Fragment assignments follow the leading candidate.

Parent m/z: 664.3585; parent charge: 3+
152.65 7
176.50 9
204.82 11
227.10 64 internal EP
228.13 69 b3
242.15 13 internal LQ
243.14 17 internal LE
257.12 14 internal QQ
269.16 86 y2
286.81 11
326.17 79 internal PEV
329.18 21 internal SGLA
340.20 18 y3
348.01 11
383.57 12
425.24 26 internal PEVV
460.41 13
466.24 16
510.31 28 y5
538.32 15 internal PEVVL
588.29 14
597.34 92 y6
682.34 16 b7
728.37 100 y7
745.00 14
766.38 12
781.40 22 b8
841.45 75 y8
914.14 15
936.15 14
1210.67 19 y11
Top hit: GGLEPEVVLQQLMSGLAHL
ID confidence: very high
Molecular formula: C88H147N23O27S
Precursor mass error: -1.0 ppm
Matched intensity: 83%
Bond coverage: 9 of 18
Organism: Homo sapiens
Observed mass: 1990.054 Da
Cleavage: one end was not made by the enzyme

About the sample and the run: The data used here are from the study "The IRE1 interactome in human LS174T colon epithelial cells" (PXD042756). Sample species: Homo sapiens. Sample details: strain: LS174T; material: colon epithelial cell line. Digestion was done with trypsin. Instrument used: Q Exactive. These are deconvoluted peaks, so an ion of higher charge, the precursor included, can appear at its 1+ m/z.